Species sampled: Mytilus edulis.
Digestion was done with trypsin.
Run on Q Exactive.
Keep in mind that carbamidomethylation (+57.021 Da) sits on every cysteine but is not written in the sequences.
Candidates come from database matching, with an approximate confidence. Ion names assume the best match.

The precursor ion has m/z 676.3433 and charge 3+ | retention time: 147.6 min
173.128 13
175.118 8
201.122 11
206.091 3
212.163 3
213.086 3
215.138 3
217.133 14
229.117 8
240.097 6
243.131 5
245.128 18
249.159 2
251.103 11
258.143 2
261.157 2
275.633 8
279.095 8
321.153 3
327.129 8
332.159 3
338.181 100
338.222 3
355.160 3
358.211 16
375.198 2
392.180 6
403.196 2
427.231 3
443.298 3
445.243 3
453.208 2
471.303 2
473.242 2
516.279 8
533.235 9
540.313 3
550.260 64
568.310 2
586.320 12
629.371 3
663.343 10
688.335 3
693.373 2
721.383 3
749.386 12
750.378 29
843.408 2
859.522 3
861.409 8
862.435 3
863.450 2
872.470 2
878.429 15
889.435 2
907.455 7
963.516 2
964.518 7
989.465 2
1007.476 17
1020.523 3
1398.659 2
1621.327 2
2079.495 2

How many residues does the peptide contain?
A total of 17 residues.

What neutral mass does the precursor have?
2026.008 Da, where the mass equals 3 times (m/z − 1.00728).

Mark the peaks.
175.118 y1 +R; 338.181 y2 +Y; 453.208 y3 +D; 550.260 y4 +P; 275.633 y4^2; 663.343 y5 +I; 750.378 y6 +S; 878.429 y7 +Q; 1007.476 y8 +E; 1398.659 y11 +DYI; 403.196 b4; 516.279 b5 +L; 629.371 b6 +I; 907.455 b8 +DY; 321.153 y2-17; 533.235 y4-17; 861.409 y7-17; 989.465 y8-18; 889.435 b8-18; 375.198 a4; 173.128 SI-28 internal; 201.122 SI internal; 213.086 PD internal; 215.138 IE-28 internal; 217.133 PF-28 internal; 229.117 ID internal; 243.131 IE internal; 245.128 PF internal; 251.103 DY-28 internal; 261.157 FL internal; 279.095 DY internal; 332.159 SPF internal; 358.211 PFL internal; 392.180 IDY internal; 445.243 SPFL internal; 586.320 PFLID internal; 749.386 PFLIDY internal

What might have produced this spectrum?
ASPFLIDYIEQSIPDYR
Confidence: secure

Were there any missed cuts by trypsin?
No missed cleavages.

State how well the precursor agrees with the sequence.
Theoretical m/z 676.3422; mass error +1.6 ppm.

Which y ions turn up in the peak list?
y1, y2, y3, y4, y5, y6, y7, y8 and y11.